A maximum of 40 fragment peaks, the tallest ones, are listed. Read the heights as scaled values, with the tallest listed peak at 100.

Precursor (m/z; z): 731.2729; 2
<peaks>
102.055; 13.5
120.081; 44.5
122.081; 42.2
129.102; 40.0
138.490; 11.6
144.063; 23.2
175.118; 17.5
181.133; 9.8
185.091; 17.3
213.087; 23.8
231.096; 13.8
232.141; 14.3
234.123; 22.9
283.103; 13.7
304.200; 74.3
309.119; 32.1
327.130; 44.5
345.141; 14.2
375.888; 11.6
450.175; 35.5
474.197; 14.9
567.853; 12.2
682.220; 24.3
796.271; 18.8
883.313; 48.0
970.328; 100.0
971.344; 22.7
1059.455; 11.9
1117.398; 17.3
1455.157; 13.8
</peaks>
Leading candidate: ETNFSSNC(cm)AGC(cm)GR
Estimated probability: 99%
Mods: carboxymethylation on C8 and carboxymethylation on C11
Formula: C55H84N18O25S2
Share of listed intensity explained: 55%
Cleavages seen: 9 of 12
Source protein: Actin binding LIM protein 1 (ABLIM1, A0A8I3X1E2)
Location: 318-330
Neutral mass: 1460.531 Da
Interpreted peaks: a1+ (102.055), immonium F (120.081), y1+ (175.118), b2-H2O+ (213.087), b2+ (231.096), y2+ (232.141), b3-H2O+ (327.130), b3+ (345.141), y4+ (450.175), b4-H2O+ (474.197), y6+ (682.220), y7+ (796.271), y8+ (883.313), y9+ (970.328), y10+ (1117.398)

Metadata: Species listed for the study: Callithrix jacchus and Mus musculus. Experimental condition: health: normal; time: adult; extract: postsynaptic density fraction. Proteolysis: trypsin. Which instrument and fragmentation? Q Exactive HF-X and HCD.